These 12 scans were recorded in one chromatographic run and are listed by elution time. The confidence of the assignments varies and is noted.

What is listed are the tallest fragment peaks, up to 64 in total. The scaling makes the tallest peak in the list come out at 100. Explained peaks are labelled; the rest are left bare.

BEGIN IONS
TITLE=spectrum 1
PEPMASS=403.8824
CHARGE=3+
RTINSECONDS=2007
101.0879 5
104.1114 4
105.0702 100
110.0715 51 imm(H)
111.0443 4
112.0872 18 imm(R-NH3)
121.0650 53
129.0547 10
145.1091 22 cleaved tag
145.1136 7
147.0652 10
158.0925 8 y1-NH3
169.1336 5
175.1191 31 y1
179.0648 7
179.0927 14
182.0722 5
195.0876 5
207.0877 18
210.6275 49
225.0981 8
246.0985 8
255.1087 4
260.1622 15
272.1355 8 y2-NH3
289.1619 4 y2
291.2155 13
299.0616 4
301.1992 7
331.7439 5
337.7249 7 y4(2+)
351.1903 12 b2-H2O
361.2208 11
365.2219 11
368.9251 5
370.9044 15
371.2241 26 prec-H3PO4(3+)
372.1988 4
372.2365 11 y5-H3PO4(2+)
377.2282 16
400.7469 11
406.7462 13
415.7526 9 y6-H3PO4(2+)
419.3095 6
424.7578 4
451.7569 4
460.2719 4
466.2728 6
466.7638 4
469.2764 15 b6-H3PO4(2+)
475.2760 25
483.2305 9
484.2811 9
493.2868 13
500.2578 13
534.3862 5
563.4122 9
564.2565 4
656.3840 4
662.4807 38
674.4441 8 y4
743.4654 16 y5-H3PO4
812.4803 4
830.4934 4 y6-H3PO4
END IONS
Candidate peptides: {"[iTRAQ4plex]-HSS[Phospho]LK[iTRAQ4plex]NR": "95%"}
Calculated mass: 1208.6271 Da; Precursor mass error: -1.4 ppm; Backbone bonds with an ion: 3 of 6; Protein: SLIT-ROBO Rho GTPase-activating protein 2 (Srgap2, Q91Z67); Protein's organism: Mus musculus; Neutral mass: 1208.625 Da

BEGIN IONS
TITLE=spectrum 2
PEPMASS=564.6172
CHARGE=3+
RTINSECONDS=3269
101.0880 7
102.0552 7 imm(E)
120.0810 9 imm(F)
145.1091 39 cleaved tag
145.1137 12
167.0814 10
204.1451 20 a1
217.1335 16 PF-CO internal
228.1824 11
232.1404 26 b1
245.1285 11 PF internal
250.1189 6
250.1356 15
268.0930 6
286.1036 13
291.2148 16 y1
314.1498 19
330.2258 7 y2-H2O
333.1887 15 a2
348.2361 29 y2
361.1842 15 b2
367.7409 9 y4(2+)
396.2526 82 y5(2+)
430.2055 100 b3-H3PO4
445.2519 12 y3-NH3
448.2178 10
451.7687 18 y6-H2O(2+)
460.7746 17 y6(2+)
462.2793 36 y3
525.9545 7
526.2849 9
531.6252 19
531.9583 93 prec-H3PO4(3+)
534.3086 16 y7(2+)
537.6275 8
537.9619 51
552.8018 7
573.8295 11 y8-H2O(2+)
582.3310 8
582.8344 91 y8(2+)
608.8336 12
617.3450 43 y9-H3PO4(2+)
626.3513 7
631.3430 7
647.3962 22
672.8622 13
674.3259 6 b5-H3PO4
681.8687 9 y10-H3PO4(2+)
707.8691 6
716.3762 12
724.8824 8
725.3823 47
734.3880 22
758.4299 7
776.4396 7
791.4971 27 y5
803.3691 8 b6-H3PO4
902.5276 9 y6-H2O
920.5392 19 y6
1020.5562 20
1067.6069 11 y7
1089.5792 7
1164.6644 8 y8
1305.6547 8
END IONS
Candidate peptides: {"[iTRAQ4plex]-SES[Phospho]PFEGK[iTRAQ4plex]NGK[iTRAQ4plex]": "99%"}
Calculated mass: 1690.8293 Da; Precursor mass error: +0.3 ppm; Backbone bonds with an ion: 10 of 10; Protein: Microtubule-associated protein 1B (Map1b, P14873); Protein's organism: Mus musculus; Neutral mass: 1690.830 Da

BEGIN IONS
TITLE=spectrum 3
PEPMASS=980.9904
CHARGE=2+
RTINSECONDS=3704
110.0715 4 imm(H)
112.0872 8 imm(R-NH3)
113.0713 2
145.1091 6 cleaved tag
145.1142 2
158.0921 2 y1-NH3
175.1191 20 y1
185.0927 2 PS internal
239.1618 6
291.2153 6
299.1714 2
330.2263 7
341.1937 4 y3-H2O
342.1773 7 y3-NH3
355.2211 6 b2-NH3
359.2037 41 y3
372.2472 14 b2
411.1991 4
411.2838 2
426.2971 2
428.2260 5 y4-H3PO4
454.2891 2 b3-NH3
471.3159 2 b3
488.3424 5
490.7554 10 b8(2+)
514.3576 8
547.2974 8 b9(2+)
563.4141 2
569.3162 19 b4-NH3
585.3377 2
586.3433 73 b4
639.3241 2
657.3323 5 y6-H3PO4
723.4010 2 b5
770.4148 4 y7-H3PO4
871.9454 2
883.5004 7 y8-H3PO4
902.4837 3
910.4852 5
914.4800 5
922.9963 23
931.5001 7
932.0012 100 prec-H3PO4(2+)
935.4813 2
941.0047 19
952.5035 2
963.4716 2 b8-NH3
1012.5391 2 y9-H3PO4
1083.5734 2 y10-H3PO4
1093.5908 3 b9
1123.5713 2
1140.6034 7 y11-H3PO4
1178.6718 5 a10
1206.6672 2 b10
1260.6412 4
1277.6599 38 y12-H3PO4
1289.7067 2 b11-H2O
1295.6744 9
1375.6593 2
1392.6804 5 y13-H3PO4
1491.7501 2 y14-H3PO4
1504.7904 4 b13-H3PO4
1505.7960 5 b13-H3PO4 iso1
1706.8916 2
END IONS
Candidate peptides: {"[iTRAQ4plex]-ARVDHGAEIITQS[Phospho]PSR": "99%"}
Calculated mass: 1959.9649 Da; Precursor mass error: +0.7 ppm; Backbone bonds with an ion: 9 of 15; Protein: Microtubule-associated protein 2 (Map2, P20357); Protein's organism: Mus musculus; Neutral mass: 1959.966 Da

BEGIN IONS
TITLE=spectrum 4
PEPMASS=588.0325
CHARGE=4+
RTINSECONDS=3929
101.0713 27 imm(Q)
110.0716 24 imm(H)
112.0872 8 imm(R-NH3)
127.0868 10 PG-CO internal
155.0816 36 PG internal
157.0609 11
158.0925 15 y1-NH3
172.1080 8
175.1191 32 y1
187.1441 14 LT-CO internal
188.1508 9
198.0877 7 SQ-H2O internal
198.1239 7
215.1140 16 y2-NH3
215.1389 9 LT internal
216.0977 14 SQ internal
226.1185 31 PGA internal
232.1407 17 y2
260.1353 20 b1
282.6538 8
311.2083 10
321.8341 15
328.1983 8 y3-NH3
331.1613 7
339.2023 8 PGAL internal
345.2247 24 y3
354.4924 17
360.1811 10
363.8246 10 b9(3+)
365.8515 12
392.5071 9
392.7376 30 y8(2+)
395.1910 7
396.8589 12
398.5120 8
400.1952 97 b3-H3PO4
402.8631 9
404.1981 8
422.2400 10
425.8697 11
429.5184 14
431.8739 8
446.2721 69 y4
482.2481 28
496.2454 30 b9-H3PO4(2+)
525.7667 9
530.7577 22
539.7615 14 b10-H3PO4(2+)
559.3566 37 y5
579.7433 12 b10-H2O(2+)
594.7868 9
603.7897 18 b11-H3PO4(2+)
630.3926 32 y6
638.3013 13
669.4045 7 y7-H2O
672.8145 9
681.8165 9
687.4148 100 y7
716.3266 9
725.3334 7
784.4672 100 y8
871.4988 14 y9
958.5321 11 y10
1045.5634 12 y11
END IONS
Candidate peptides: {"[iTRAQ4plex]-DAS[Phospho]PGRGSHSQSSSPGALTLGR": "98%"}
Calculated mass: 2348.0992 Da; Precursor mass error: +0.7 ppm; Backbone bonds with an ion: 13 of 21; Protein: Synapsin-1 (Syn1, O88935); Protein's organism: Mus musculus; Neutral mass: 2348.101 Da

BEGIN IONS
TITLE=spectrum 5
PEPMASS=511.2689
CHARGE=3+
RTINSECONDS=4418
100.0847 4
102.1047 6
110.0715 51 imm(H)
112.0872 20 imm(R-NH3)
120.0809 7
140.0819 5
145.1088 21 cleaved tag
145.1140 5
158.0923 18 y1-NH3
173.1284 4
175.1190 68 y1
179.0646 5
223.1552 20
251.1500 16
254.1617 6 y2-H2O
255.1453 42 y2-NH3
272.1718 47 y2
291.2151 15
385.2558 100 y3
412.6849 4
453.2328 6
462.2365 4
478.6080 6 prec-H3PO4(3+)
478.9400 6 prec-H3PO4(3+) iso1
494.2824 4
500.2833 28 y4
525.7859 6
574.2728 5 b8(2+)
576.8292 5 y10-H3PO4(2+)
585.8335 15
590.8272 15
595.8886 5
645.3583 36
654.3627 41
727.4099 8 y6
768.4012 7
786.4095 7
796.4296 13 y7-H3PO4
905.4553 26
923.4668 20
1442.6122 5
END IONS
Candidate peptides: {"[iTRAQ4plex]-HLSRS[Phospho]NIDIPR": "80%", "[iTRAQ4plex]-HLS[Phospho]RSNIDIPR": "15%"}
The peaks do not settle the modification site.
Protein: Membrane-associated phosphatidylinositol transfer protein 2 (Pitpnm2, Q6ZPQ6); Protein's organism: Mus musculus; Neutral mass: 1530.785 Da

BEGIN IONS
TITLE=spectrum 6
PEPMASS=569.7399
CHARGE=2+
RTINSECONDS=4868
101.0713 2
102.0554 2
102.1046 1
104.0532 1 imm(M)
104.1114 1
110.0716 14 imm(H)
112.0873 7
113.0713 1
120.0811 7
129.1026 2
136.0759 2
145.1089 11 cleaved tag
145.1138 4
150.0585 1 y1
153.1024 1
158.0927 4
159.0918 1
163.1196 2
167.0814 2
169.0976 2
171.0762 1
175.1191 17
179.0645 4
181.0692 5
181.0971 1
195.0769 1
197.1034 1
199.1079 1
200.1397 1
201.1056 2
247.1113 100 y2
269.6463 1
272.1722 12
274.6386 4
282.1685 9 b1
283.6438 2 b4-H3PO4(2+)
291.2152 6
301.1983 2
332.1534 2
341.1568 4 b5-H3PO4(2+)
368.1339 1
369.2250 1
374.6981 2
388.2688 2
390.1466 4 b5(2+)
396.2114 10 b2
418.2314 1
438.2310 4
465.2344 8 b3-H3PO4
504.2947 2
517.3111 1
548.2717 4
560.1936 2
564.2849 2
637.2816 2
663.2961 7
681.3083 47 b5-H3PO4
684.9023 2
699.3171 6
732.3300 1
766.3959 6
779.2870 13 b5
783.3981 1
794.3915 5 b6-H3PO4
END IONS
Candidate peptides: {"[iTRAQ4plex]-HNS[Phospho]TDLPM": "85%", "[iTRAQ4plex]-HNST[Phospho]DLPM": "15%"}
The peaks do not settle the modification site.
Calculated mass: 1137.4648 Da; Precursor mass error: +0.4 ppm; Backbone bonds with an ion: 5 of 7; Protein: Fibroblast growth factor receptor substrate 2 (Frs2, Q8C180); Protein's organism: Mus musculus; Neutral mass: 1137.465 Da

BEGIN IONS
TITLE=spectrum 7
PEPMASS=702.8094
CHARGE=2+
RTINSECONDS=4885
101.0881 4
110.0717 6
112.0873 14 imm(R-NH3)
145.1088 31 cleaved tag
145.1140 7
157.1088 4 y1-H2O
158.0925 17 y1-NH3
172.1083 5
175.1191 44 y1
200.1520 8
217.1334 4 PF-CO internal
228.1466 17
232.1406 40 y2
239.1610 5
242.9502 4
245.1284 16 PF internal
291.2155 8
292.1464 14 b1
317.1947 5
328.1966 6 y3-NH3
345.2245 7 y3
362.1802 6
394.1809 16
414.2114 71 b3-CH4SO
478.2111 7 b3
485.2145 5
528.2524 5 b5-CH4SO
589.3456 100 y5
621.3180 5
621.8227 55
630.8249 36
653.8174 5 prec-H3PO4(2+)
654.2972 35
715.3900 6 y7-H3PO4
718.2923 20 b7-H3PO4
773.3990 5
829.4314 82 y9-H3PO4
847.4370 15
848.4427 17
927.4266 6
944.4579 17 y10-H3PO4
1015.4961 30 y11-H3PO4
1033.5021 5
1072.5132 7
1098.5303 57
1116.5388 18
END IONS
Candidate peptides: {"[iTRAQ4plex]-M[Oxidation]ADGGGS[Phospho]PFLGR": "99%"}
Calculated mass: 1403.6027 Da; Precursor mass error: +1.1 ppm; Backbone bonds with an ion: 6 of 11; Protein: Vinexin (Sorbs3, Q9R1Z8); Protein's organism: Mus musculus; Neutral mass: 1403.604 Da

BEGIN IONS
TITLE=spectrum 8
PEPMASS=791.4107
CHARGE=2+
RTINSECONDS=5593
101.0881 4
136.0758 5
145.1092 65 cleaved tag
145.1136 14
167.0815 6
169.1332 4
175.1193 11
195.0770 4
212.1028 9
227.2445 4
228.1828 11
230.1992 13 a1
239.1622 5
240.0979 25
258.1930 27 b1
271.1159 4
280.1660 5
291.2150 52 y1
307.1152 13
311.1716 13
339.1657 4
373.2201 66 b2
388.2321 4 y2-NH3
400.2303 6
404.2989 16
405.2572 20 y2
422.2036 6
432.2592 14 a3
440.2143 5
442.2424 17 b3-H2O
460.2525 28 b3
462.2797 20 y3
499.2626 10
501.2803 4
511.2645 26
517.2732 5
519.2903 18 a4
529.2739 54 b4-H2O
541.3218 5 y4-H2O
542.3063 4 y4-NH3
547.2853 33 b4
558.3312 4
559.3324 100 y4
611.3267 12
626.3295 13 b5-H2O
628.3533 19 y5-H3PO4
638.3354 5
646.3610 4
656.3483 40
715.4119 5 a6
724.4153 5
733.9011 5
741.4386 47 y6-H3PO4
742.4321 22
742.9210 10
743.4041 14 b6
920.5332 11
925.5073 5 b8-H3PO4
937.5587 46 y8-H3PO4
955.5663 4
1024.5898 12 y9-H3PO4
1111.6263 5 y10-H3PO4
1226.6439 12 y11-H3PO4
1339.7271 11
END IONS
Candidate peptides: {"[iTRAQ4plex]-LDSSPVLS[Phospho]PGNK[iTRAQ4plex]": "99%"}
Calculated mass: 1580.8055 Da; Precursor mass error: +0.9 ppm; Backbone bonds with an ion: 9 of 11; Protein: Misshapen-like kinase 1 (Mink1, Q9JM52); Protein's organism: Mus musculus; Neutral mass: 1580.807 Da

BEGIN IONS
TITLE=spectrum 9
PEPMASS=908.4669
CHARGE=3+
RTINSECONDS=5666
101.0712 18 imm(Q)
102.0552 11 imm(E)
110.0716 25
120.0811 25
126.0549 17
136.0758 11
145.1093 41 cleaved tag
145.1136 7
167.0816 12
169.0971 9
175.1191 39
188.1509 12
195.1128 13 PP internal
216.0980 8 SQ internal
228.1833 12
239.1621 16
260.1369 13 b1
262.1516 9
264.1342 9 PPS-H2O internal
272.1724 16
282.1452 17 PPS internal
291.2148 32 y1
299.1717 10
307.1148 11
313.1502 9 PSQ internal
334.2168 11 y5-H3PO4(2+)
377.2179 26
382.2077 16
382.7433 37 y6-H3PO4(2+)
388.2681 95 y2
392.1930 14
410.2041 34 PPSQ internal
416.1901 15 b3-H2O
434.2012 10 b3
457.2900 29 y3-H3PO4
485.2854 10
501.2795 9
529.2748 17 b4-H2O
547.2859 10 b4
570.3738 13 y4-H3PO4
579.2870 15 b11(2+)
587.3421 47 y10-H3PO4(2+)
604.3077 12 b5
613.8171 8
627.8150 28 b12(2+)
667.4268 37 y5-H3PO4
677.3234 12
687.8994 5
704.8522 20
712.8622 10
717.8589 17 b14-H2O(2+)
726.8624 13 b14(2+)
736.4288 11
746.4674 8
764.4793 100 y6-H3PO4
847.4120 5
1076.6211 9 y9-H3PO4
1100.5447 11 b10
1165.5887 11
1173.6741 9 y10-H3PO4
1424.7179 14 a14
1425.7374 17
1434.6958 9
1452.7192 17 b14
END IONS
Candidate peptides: {"[iTRAQ4plex]-DSSLGPGRGEGPPTPPSQPPLS[Phospho]PK[iTRAQ4plex]": "90%"}
Calculated mass: 2722.3571 Da; Precursor mass error: +8.0 ppm; Backbone bonds with an ion: 10 of 23; Protein: Phosphatidylinositol 3,4,5-trisphosphate 5-phosphatase 1 (Inpp5d, Q9ES52); Protein's organism: Mus musculus; Neutral mass: 2722.379 Da

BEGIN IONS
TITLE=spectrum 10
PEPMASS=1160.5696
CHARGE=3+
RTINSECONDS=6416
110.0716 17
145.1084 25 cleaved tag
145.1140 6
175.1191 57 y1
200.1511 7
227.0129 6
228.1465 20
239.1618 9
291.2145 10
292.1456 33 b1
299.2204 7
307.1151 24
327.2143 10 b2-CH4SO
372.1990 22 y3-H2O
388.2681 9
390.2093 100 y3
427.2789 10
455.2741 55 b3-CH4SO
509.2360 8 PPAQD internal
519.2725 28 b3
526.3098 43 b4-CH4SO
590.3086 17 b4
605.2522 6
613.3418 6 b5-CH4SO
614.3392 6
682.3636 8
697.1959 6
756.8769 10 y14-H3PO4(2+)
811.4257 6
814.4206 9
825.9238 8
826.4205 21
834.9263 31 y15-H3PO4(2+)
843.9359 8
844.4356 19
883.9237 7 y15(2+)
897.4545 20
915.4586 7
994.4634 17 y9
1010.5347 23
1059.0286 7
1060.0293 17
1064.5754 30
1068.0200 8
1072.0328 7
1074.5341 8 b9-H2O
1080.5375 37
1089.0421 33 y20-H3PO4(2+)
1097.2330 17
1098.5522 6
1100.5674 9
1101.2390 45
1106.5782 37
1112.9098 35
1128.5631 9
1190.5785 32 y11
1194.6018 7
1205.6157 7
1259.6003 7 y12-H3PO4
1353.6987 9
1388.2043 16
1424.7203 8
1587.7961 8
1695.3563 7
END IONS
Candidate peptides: {"[iTRAQ4plex]-M[Oxidation]VQASSQSLLPPAQDRPRS[Phospho]PVPSAFSDQSR": "90%"}
Calculated mass: 3478.6786 Da; Precursor mass error: +2.4 ppm; Backbone bonds with an ion: 8 of 29; Protein: Serine/arginine repetitive matrix protein 2 (Srrm2, Q8BTI8); Protein's organism: Mus musculus; Neutral mass: 3478.687 Da

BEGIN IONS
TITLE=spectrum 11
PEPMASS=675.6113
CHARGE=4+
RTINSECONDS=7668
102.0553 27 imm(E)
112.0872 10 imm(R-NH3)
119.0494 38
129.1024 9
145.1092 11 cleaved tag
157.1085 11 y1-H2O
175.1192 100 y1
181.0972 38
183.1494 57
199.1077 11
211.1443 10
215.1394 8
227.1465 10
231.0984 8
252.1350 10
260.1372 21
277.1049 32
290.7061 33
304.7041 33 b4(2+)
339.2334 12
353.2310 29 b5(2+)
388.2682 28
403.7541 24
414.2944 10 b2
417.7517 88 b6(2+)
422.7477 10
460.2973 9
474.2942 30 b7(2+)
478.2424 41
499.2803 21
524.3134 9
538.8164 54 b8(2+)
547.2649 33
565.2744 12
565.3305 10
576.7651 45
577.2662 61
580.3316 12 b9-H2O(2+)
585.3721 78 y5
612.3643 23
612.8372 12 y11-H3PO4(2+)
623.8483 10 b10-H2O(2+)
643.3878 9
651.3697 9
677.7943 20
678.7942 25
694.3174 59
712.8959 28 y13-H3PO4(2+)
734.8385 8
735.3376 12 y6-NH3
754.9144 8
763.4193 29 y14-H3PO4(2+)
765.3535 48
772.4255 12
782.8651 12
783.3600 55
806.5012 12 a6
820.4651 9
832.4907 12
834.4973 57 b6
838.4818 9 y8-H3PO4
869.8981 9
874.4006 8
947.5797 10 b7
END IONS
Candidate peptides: {"[iTRAQ4plex]-IRPPPELETSLTERPSS[Phospho]PSLLR": "80%", "[iTRAQ4plex]-IRPPPELETSLTERPS[Phospho]SPSLLR": "15%"}
The peaks do not settle the modification site.
Protein: Transmembrane protein 237 (Tmem237, Q3V0J1); Protein's organism: Mus musculus; Neutral mass: 2698.416 Da

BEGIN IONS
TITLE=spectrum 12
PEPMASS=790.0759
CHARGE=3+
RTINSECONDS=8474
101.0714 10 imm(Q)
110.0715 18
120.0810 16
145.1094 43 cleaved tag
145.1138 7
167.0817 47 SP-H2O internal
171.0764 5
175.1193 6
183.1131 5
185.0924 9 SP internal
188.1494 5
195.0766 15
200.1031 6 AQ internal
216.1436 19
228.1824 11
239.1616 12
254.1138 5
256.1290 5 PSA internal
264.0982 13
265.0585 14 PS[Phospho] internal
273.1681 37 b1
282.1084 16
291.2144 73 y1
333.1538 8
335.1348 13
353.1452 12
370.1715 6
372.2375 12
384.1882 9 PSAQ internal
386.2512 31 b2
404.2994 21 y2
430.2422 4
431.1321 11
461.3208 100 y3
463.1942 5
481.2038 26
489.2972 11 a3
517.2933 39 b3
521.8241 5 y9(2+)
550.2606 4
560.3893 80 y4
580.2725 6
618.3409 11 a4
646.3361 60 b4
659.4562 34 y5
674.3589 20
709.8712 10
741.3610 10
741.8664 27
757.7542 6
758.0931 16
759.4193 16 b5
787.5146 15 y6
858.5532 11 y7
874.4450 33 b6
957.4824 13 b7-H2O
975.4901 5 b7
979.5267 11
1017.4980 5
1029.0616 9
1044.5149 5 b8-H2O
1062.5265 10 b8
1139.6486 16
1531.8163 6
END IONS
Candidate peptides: {"[iTRAQ4plex]-QLMELDTSPS[Phospho]PSAQVVGLK[iTRAQ4plex]": "85%", "[iTRAQ4plex]-QLMELDTS[Phospho]PSPSAQVVGLK[iTRAQ4plex]": "10%"}
The peaks do not settle the modification site.
Calculated mass: 2367.2000 Da; Precursor mass error: +2.5 ppm; Backbone bonds with an ion: 16 of 18; Neutral mass: 2367.206 Da

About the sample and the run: Biological source: Mus musculus. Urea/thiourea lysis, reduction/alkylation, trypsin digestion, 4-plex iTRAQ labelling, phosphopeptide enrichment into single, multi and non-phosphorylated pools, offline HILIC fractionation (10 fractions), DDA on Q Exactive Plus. Recorded for this sample: material: primary astrocytes; extract: singly phosphorylated peptides; fraction: 2. The sample was digested using trypsin.